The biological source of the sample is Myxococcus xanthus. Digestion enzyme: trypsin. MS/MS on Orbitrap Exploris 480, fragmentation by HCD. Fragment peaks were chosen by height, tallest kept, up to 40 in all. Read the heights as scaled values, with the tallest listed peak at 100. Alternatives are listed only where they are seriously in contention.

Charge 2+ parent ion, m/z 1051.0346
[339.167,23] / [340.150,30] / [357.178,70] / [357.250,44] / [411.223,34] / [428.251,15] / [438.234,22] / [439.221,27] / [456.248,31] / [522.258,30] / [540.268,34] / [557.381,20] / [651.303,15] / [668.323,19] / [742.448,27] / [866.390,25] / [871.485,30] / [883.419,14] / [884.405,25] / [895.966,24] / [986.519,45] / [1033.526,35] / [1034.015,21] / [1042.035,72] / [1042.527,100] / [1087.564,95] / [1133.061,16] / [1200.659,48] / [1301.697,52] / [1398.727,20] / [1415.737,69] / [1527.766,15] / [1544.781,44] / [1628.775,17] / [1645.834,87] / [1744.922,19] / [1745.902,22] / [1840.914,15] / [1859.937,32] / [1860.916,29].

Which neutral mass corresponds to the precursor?
2100.055 Da, the result of (m/z minus 1.00728) times 2.

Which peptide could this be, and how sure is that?
QLDVTENTLTDEGQSLLPK - near certain

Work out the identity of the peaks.
339.167 -> b3-H2O, 340.150 -> b3-NH3, 357.178 -> b3, 357.250 -> y3, 428.251 -> a4, 438.234 -> b4-H2O, 439.221 -> b4-NH3, 456.248 -> b4, 540.268 -> b5-NH3, 668.323 -> b6-H2O, 742.448 -> y7, 871.485 -> y8, 883.419 -> b8-H2O, 884.405 -> b8-NH3, 986.519 -> y9, 1042.035 -> precursor-H2O++, 1042.527 -> precursor-NH3++, 1087.564 -> y10, 1200.659 -> y11, 1301.697 -> y12, 1398.727 -> y13-NH3, 1415.737 -> y13, 1527.766 -> y14-NH3, 1544.781 -> y14, 1645.834 -> y15, 1744.922 -> y16, 1859.937 -> y17

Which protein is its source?
Molybdenum metabolism regulator (BHS09_13955, A0AAE6FZN0), residues 409 to 427 (not unique: other genes encoding it, 1).

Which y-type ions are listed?
y3, y7, y8, y9, y10, y11, y12, y13, y14, y15, y16 and y17.

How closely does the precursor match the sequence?
The m/z calculates to 1051.0366, so the error is -1.9 ppm.

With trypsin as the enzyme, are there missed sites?
None present.